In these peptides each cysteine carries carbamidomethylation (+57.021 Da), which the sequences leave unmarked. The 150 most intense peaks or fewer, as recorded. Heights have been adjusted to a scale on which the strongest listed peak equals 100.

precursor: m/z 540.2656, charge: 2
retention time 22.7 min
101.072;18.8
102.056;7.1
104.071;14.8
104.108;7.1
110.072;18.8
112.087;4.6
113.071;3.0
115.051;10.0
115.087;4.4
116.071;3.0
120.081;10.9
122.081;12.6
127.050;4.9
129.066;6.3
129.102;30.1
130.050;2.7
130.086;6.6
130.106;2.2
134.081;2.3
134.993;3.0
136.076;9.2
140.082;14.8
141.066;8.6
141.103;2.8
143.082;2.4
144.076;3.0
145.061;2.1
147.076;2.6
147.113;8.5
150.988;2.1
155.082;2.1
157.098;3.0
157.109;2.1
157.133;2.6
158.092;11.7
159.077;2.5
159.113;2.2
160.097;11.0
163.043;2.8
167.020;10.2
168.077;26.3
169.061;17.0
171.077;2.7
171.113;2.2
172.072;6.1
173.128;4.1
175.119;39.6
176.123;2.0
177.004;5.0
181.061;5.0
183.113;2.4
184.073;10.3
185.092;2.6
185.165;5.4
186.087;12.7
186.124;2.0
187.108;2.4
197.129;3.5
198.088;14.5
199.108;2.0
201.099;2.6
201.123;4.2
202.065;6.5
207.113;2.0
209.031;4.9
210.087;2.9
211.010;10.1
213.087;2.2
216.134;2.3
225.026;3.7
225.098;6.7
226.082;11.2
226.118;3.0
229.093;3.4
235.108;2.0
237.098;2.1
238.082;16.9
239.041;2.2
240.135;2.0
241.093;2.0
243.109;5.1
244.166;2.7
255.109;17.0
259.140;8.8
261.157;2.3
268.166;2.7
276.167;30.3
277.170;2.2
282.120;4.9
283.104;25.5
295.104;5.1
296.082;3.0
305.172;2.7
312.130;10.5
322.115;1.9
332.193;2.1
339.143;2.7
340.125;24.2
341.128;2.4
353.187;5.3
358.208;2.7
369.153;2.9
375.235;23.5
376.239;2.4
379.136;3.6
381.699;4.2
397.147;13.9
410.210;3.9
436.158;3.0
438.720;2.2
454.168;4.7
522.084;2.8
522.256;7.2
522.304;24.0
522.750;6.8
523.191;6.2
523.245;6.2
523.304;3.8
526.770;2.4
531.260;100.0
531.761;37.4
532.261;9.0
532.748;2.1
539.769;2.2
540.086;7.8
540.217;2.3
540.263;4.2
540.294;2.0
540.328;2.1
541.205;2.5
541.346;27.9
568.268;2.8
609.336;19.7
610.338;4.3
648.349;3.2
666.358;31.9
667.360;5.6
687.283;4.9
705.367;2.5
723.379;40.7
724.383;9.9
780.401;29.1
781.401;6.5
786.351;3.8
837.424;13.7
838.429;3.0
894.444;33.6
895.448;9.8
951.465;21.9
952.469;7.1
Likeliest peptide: QGGGGGGSFVTR
Conf.: 99%
Modified residues: none
Molecular formula: C44H70N16O16
Monoisotopic mass: 1078.5156 Da
Share of listed intensity explained: 62%
Bonds covered: 11 of 11
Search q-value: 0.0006
Neutral mass: 1078.517 Da
Residues whose order the peaks leave open: none
Ion assignments:
* 175.119 = y1 +R
* 276.167 = y2 +T
* 375.235 = y3 +V
* 522.304 = y4 +F
* 609.336 = y5 +S
* 666.358 = y6 +G
* 723.379 = y7 +G
* 780.401 = y8 +G
* 837.424 = y9 +G
* 894.444 = y10 +G
* 951.465 = y11 +G
* 186.087 = b2 +QG
* 243.109 = b3 +G
* 157.109 = y1-H2O
* 259.140 = y2-NH3
* 358.208 = y3-NH3
* 648.349 = y6-H2O
* 705.367 = y7-H2O
* 353.187 = y7-H2O^2
* 381.699 = y8-H2O^2
* 410.210 = y9-H2O^2
* 438.720 = y10-H2O^2
* 168.077 = b2-H2O
* 169.061 = b2-NH3
* 225.098 = b3-H2O
* 226.082 = b3-NH3
* 282.120 = b4-H2O
* 283.104 = b4-NH3
* 339.143 = b5-H2O
* 340.125 = b5-NH3
* 397.147 = b6-NH3
* 454.168 = b7-NH3
* 687.283 = b9-H2O
* 786.351 = b10-H2O
* 101.072 = a1
* 158.092 = a2
* 531.260 = parent-H2O^2
* 540.263 = parent^2
* 115.051 = internal-GG
* 127.050 = internal-GS-H2O
* 145.061 = internal-GS
* 172.072 = internal-GGG
* 173.128 = internal-VT-CO
* 183.113 = internal-VT-H2O
* 201.123 = internal-VT
* 207.113 = internal-SF-CO
* 229.093 = internal-GGGG
* 235.108 = internal-SF
* 112.087 = imm. R-NH3
* 120.081 = imm. F
* 176.123 = y1+i
* 277.170 = y2+i
* 341.128 = b5-NH3+i
* 376.239 = y3+i
* 531.761 = parent-H2O^2+i
* 532.261 = parent-H2O^2+2i
* 610.338 = y5+i
* 667.360 = y6+i
* 724.383 = y7+i
* 781.401 = y8+i
* 838.429 = y9+i
* 895.448 = y10+i
* 952.469 = y11+i

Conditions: The sample was sourced from Macrostomum lignano. Sample details: strain: DV1. Digestion enzyme: trypsin. Instrument used: Q Exactive. Fragmentation used: HCD.